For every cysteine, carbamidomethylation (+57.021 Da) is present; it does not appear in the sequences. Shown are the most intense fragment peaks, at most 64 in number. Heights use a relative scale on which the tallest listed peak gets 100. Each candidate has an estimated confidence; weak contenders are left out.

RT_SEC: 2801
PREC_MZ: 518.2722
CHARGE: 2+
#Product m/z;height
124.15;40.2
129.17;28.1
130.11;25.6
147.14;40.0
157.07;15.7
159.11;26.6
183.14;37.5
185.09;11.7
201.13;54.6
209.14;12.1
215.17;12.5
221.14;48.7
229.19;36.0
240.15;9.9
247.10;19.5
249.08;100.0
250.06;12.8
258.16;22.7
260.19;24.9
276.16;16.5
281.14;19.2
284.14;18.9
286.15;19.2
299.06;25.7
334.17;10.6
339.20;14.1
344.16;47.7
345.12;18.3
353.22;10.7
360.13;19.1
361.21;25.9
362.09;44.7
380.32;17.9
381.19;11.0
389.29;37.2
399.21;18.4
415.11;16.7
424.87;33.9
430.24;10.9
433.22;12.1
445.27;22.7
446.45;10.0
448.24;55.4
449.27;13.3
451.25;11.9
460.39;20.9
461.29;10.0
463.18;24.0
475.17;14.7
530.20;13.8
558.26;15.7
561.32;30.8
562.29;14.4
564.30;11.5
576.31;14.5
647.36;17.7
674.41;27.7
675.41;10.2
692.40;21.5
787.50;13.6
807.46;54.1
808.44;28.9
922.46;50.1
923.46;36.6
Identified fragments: 147.14 -> y1, 260.19 -> y2, 361.21 -> y3, 448.24 -> y4, 561.32 -> y5, 692.40 -> y6, 807.46 -> y7, 922.46 -> y8, 229.19 -> b2, 344.16 -> b3, 475.17 -> b4, 129.17 -> y1-H2O, 430.24 -> y4-H2O, 674.41 -> y6-H2O, 201.13 -> a2, 647.36 -> a6, 449.27 -> y4 isotope, 562.29 -> y5 isotope, 808.44 -> y7 isotope, 923.46 -> y8 isotope
Leading candidate: LDDMISTLK (0.99)
Formula: C44H78N10O16S
Calculated monoisotopic mass: 1034.5318 Da
Precursor error: -1.9 ppm
Species: Homo sapiens
Measured neutral mass: 1034.530 Da

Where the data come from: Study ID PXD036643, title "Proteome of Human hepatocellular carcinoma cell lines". Origin (species): Homo sapiens. Conditions of this sample: run type: fraction series; strain: HCCLM3; material: cultured cells; health: hepatocellular carcinoma; medium: DMEM with 10% fetal bovine serum; extract: whole-cell lysate tryptic peptides, high-pH reversed-phase fractionated; fraction: 3. The protein sample was treated with trypsin for digestion. Tandem mass spectra were obtained on Q Exactive HF by means of HCD fragmentation. The fragment scans are low resolution (about ±0.5 m/z).